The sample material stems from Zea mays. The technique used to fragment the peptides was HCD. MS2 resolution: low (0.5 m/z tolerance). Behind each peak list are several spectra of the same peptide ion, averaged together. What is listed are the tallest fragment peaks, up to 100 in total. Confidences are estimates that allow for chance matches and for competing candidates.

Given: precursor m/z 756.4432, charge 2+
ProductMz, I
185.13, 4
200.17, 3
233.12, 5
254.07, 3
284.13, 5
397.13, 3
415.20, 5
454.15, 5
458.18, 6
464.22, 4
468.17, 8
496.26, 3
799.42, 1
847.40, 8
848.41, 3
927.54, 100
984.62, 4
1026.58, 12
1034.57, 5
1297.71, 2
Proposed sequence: LTEAAVPGTTLGILR (strong)
Modifications: none
Formula: C67H118N18O21
Explained intensity: 71%
Residues the ladder does not order: L1-T2, E3-A4, P7-R15
Marked peaks:
y9: 927.54
y10: 1026.58
b5-H2O: 468.17
b4: 415.20
y9^2: 464.22
b4-H2O: 397.13
y13: 1297.71